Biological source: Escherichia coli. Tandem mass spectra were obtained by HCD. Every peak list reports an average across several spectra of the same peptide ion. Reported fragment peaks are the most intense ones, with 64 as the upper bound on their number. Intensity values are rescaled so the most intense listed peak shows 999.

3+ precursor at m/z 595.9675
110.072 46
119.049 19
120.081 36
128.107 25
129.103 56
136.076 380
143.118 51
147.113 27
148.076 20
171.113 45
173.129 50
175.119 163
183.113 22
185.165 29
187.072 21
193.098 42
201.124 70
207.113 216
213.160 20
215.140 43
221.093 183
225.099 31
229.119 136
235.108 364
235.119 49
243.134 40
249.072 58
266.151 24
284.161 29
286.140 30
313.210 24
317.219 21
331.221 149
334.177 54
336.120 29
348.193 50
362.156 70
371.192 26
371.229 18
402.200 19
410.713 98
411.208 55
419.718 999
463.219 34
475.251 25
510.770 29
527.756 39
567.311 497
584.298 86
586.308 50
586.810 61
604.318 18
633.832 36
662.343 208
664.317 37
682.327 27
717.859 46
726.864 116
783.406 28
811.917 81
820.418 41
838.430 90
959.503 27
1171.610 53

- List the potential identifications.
    YGLEGVITDPHTGDRR (prob. 99%)

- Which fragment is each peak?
  110.072 immonium H | 136.076 immonium Y | 143.118 internal-GL-28 | 171.113 internal-GL | 175.119 y1 | 185.165 internal-VI-28 | 187.072 internal-EG | 193.098 a2 | 213.160 internal-VI | 215.140 internal-IT | 221.093 b2 | 235.119 internal-PH | 243.134 y4-18(2+) | 286.140 internal-EGV | 313.210 y2-18 | 331.221 y2 | 334.177 b3 | 371.192 y6(2+) | 371.229 internal-GVIT | 410.713 y7-18(2+) | 411.208 y7-17(2+) | 419.718 y7(2+) | 463.219 b4 | 527.756 y9(2+) | 584.298 y10(2+) | 586.308 y5-18 | 604.318 y5 | 633.832 y11(2+) | 662.343 y12(2+) | 664.317 internal-PHTGDR | 717.859 y13-18(2+) | 726.864 y13(2+) | 783.406 y14(2+) | 811.917 y15(2+) | 820.418 y7-18 | 838.430 y7

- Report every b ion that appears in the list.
  b2, b3 and b4.